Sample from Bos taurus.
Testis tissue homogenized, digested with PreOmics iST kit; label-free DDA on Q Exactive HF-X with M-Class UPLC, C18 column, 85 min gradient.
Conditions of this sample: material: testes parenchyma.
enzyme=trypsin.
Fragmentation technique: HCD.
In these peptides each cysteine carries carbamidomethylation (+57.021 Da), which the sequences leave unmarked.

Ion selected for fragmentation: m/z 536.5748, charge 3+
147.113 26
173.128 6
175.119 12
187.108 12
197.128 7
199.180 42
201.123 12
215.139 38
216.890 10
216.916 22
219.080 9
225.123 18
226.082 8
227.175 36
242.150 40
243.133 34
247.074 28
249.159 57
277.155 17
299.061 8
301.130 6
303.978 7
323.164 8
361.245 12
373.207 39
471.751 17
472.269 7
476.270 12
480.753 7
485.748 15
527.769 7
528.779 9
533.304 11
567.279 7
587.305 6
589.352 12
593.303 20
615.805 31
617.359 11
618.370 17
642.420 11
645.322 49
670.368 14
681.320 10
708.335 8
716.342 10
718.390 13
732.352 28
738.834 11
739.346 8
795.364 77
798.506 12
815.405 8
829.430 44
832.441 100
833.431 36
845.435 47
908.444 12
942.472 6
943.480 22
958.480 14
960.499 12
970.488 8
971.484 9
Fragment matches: 175.119: y(1) +R, 533.304: y(5), 670.368: y(6) +H, 833.431: y(7) +Y, 970.488: y(8) +H, 485.748: y(8) 2+, 567.279: y(9) 2+ +Y, 615.805: y(10) 2+ +P, 681.320: y(11) 2+ +M, 738.834: y(12) 2+ +D, 247.074: b(2) +MD, 815.405: y(7)-H2O, 219.080: a(2), 971.484: y(8) M+1
Match: MDMPYHYHSSLAR (very high)
Error: +0.3 ppm
Backbone bonds with an ion: 9 of 12
Species: Bos taurus
Neutral mass: 1606.703 Da